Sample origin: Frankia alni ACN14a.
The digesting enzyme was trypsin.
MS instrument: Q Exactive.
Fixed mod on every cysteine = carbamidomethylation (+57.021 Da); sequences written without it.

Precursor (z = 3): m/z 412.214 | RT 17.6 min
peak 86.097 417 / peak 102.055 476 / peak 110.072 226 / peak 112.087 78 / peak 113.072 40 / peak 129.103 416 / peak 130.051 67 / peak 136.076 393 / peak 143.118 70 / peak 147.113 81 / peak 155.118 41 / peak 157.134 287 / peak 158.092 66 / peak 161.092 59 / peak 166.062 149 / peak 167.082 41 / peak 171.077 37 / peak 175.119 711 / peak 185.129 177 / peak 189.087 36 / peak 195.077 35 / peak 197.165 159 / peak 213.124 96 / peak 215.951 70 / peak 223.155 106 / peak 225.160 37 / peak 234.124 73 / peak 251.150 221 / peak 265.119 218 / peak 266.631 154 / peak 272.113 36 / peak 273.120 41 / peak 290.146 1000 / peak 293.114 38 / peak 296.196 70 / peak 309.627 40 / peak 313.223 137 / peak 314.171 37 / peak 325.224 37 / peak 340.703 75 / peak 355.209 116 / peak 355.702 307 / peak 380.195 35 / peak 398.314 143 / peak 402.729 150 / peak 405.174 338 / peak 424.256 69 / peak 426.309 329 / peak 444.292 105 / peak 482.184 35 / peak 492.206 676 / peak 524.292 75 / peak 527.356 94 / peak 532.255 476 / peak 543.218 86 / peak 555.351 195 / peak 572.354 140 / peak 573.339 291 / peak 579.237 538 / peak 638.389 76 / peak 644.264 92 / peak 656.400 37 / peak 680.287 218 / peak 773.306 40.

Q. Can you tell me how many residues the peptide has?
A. A total of 11 residues.

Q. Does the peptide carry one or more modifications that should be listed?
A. The answer is no.

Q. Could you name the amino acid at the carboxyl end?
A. It is arginine (R).

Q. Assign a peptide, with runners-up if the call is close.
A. KIAIETSSDDR (99%)

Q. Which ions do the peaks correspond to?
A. immonium L/I = 86.097 | immonium E = 102.055 | immonium R-NH3 = 112.087 | IA-CO internal = 157.134 | y1-NH3 = 158.092 | TS-CO internal = 161.092 | TS-H2O internal = 171.077 | y1 = 175.119 | IA internal = 185.129 | TS internal = 189.087 | b2-NH3 = 225.160 | y2-NH3 = 273.120 | y2 = 290.146 | b3-NH3 = 296.196 | b3 = 313.223 | AIE internal = 314.171 | a4 = 398.314 | y3 = 405.174 | b4 = 426.309 | y4 = 492.206 | a5 = 527.356 | b5 = 555.351 | y5 = 579.237 | b6-H2O = 638.389 | b6 = 656.400 | y6 = 680.287